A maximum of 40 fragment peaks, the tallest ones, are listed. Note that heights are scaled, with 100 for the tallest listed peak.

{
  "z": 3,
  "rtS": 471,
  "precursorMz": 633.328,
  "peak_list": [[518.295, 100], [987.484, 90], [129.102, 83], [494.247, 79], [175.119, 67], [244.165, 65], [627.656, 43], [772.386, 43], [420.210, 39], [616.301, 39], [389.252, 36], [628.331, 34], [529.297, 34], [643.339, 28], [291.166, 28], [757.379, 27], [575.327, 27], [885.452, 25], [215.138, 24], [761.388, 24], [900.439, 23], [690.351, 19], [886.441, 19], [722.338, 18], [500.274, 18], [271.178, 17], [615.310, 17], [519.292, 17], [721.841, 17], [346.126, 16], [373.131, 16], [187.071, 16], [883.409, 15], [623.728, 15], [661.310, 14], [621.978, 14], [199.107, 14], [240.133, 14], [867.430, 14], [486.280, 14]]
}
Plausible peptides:
1. KEQLKEELQENPSTPK (prob. 0.90)
Mods: none
Explained intensity: 33%
Bond coverage: 5 of 15
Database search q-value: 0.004
Protein: Serine/threonine-protein kinase TAO2 (TAOK2, Q9UL54)
Organism: Homo sapiens
Neutral mass: 1896.962 Da
Order not fixed by the main ion series: K1-L8, P12-T14, P15-K16
Fragment assignments: 129.102 = y1-H2O | 240.133 = b2-H2O | 244.165 = y2 | 500.274 = LKEE internal | 529.297 = y5 | 627.656 = p-NH3+++ | 628.331 = b10++ | 643.339 = y6 | 772.386 = y7 | 867.430 = b15-H2O++ | 883.409 = y8-NH3 | 900.439 = y8

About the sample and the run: The specimen is from Homo sapiens. Conditions of this sample: material: cell lysate affinity pull-down. The peptides come from proteins digested with trypsin. Run on Q Exactive Plus, fragmented with HCD.